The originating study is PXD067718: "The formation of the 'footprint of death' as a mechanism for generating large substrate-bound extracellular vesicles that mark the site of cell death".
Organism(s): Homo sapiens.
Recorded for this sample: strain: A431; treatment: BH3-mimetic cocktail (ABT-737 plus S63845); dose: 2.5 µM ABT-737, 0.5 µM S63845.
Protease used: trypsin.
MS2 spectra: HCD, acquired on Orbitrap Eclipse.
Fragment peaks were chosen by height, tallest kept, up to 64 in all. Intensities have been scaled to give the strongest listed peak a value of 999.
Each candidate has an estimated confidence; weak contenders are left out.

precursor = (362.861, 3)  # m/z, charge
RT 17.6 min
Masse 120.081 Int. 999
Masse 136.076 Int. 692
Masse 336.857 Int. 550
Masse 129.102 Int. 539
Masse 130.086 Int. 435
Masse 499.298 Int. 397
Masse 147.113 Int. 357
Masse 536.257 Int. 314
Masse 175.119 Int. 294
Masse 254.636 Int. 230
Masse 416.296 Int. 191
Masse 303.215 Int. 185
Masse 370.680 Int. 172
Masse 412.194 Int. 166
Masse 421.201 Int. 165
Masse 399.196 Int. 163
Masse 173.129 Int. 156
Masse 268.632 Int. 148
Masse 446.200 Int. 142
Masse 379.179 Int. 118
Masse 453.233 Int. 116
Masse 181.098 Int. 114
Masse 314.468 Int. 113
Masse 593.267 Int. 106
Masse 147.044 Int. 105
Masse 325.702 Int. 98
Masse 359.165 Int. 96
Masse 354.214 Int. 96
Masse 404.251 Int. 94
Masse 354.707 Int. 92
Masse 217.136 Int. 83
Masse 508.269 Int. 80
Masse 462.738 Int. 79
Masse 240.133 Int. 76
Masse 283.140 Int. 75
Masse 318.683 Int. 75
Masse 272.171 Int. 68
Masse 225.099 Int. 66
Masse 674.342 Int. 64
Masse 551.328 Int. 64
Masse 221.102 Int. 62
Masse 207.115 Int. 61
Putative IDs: unidentified